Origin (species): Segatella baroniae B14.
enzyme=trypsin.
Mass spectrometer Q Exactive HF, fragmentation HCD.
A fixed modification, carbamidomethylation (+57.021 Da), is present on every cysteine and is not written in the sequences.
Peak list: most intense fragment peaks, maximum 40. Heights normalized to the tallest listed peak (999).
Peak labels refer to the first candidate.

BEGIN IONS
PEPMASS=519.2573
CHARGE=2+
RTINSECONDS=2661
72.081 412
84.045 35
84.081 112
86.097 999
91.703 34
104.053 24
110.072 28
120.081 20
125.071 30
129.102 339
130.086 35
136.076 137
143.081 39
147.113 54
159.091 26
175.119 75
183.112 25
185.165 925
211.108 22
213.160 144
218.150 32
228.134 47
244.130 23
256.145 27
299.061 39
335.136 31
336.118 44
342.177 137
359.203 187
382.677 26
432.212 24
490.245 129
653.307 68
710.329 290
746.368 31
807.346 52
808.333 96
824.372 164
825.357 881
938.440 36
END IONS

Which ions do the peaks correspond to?
72.081: immonium V
86.097: immonium L/I
104.053: immonium M
136.076: immonium Y
175.119: y1
185.165: a2
213.160: b2
336.118: int(N[Deamidated]GY)
342.177: y3-17
359.203: y3
490.245: y4
653.307: y5
710.329: y6
807.346: y7-18
808.333: y7-17
825.357: y7
938.440: y8

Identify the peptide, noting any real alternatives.
VIN[Deamidated]GYMPSR
Posterior probability: 99%
Other candidates: none

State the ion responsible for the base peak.
The signal at m/z 86.097 is annotated immonium L/I: the immonium ion of leucine or isoleucine.

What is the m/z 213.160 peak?
m/z 213.160 corresponds to b2, i.e. the first 2 residues (VI), charge 1+.

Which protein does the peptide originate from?
Putative alkaline phosphatase (PBR_0795, D8E0H0), residues 403 to 411.

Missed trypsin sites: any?
None were missed.